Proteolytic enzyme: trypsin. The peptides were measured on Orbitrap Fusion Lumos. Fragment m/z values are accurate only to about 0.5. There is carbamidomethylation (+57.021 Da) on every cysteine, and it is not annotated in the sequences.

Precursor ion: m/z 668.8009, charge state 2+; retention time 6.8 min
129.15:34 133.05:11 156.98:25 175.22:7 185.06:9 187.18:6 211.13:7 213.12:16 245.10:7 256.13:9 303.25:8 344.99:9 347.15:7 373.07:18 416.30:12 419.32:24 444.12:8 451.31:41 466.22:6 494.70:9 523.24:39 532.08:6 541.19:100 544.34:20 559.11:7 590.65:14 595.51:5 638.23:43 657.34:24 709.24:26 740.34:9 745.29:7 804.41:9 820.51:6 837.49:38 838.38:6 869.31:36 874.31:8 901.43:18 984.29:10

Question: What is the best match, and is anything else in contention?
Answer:
  GVVPDCADGYQR (confidence 99%)

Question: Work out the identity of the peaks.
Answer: y9++ (541.19); y5 (638.23); y4 (523.24); y7 (869.31); a2 (129.15); y6 (709.24); b2 (156.98); y10++ (590.65); y8 (984.29); b3 (256.13); y2 (303.25); y1 (175.22); y3 (466.22); y9-H2O++ (532.08)

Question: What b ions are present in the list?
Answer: b2 and b3.

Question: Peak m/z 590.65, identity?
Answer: Peak at m/z 590.65, assigned y10++: the last 10 residues (VPDCADGYQR), charge 2+.

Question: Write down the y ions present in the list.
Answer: y1, y2, y3, y4, y5, y6, y7, y8, y9 and y10.